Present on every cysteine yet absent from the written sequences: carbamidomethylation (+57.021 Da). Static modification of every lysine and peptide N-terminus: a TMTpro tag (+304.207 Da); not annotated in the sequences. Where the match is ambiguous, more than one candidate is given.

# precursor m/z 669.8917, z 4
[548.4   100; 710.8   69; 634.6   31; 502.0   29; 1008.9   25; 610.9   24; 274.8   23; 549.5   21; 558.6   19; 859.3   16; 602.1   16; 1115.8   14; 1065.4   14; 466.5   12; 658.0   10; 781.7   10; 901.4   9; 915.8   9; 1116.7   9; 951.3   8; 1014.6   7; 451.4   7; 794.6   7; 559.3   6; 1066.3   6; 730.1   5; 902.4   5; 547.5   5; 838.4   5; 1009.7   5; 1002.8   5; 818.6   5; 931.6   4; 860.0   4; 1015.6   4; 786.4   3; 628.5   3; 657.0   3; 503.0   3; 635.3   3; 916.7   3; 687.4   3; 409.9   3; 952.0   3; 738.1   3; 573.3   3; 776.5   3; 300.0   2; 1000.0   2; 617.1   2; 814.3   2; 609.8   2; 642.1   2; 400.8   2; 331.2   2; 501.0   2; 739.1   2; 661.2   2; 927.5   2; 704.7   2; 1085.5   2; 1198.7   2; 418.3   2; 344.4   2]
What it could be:
  LAESLLALSQQEELADLPK, probability 0.99
Mods: only the fixed ones
Cleavages seen: 12 of 18
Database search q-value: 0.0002
Protein match: U3 small nucleolar RNA-associated protein 14 homolog A (UTP14A, Q9BVJ6)
Measured neutral mass: 2675.538 Da
Annotation: {"274.8": "y2 2+", "451.4": "y1", "466.5": "b6 2+", "502.0": "b7 2+", "548.4": "y2", "549.5": "y2 isotope", "558.6": "b8 2+", "602.1": "b9 2+", "657.0": "b10-H2O 2+", "738.1": "y10 2+", "776.5": "y4", "781.7": "y11 2+", "794.6": "b12 2+", "818.6": "b5", "859.3": "b13 2+", "915.8": "b14 2+", "931.6": "b6", "951.3": "b15 2+", "1002.8": "b7", "1008.9": "b16 2+", "1065.4": "b17 2+", "1115.8": "b8", "1116.7": "b8 isotope"}

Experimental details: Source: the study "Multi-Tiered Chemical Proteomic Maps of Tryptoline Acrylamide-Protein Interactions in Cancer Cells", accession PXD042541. Taxon: Homo sapiens. Sample details: strain: Ramos; material: cells. Peptides were generated by digestion with trypsin. Method used for fragmentation: CID. The fragment scans are low resolution (about ±0.5 m/z).